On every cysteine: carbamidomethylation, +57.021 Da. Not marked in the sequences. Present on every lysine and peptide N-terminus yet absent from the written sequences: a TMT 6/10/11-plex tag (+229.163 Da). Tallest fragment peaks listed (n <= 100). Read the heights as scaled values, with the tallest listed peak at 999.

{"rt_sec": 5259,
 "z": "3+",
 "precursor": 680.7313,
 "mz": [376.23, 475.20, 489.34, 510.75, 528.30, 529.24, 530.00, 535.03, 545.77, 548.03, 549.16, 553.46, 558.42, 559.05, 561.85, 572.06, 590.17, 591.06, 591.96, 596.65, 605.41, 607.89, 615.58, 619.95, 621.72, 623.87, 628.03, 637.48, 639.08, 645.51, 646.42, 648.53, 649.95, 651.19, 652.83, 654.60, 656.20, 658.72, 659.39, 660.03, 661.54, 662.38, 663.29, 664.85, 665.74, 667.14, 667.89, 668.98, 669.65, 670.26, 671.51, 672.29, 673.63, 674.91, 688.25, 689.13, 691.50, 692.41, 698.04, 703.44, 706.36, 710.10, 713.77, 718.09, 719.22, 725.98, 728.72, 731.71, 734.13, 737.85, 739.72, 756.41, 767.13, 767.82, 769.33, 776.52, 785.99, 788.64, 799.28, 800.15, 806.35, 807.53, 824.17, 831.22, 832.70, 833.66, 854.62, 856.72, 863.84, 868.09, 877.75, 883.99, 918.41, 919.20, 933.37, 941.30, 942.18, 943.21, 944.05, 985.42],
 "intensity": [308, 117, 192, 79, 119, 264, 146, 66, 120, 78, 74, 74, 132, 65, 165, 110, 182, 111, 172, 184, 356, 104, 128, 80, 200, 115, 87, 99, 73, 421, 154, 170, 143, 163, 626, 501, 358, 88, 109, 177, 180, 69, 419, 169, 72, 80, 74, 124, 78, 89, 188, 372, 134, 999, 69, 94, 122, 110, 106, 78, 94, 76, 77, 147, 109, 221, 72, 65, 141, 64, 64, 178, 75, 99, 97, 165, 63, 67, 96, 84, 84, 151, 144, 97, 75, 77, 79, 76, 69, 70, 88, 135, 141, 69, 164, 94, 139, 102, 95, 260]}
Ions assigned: 376.23 [y1], 489.34 [y2], 528.30 [y7++], 561.85 [b7++], 590.17 [y3], 605.41 [b8++], 652.83 [b9-H2O++], 674.91 [precursor-H2O+++], 725.98 [b10++ or y10-H2O++], 776.52 [b11++], 799.28 [b5], 918.41 [y6], 985.42 [b6]
First choice: VWGQVWHSIQTLK
Probability correct: 0.99
PTMs: only the fixed ones
Molecular formula: C91[13C]8H152N22[15N]2O22
Mass error: -0.1 ppm
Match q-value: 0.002
Measured neutral mass: 2039.172 Da
Residues whose order the peaks leave open: V1-V5, I9-Q10

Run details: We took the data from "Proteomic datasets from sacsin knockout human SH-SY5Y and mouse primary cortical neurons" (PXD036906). The material is from Mus musculus. Proteins were cut into peptides with trypsin. Fragmentation was done with CID. Fragment masses are of low resolution, good to about 0.5 m/z.